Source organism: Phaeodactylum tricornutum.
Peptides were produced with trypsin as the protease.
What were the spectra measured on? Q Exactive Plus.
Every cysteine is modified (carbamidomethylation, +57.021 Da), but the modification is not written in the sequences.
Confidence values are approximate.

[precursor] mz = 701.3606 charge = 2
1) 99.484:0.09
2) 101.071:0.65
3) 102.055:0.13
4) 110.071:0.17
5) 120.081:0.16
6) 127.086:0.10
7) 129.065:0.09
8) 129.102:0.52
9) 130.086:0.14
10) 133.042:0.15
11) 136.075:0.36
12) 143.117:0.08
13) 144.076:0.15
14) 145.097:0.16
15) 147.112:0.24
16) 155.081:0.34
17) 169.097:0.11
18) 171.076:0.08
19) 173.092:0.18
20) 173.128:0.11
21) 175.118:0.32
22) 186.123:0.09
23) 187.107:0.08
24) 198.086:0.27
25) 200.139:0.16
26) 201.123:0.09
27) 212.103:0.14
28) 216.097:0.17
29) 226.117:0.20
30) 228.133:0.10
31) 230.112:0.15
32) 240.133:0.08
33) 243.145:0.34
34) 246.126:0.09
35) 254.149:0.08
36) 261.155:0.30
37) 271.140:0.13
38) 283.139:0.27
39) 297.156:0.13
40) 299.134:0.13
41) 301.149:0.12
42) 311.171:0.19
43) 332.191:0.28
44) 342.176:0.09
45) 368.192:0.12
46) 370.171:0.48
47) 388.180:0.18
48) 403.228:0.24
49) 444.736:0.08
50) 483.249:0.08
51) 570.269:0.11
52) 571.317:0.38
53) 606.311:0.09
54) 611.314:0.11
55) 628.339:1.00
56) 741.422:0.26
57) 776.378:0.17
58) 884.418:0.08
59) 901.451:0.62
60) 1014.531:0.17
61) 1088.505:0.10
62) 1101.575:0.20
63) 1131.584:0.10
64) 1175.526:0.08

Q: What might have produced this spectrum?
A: ATQSICIGPAAANK
Chance of being right: 99%
Not ruled out: -

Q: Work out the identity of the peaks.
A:
y1 +K: 147.112
y2 +N: 261.155
y3 +A: 332.191
y4 +A: 403.228
y6 +PA: 571.317
y7 +G: 628.339
y8 +I: 741.422
y9 +C: 901.451
y10 +I: 1014.531
y11 +S: 1101.575
b2 +AT: 173.092
b3 +Q: 301.149
b4 +S: 388.180
y1-H2O: 129.102
y1-NH3: 130.086
y2-H2O: 243.145
y7-NH3: 611.314
y9-NH3: 884.418
y12-H2O++: 606.311
b2-H2O: 155.081
b3-H2O: 283.139
b4-H2O: 370.171
b5-H2O: 483.249
a2: 145.097
PA internal: 169.097
SI-CO internal: 173.128
QS-H2O internal: 198.086
SI internal: 201.123
TQ-H2O internal: 212.103
QS internal: 216.097
GPA internal: 226.117
TQ internal: 230.112
PAA internal: 240.133
GPAA internal: 297.156
PAAA internal: 311.171
imm. Q: 101.071
imm. C(cam): 133.042

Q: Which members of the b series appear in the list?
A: b2, b3 and b4.

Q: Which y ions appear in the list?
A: y1, y2, y3, y4, y6, y7, y8, y9, y10 and y11.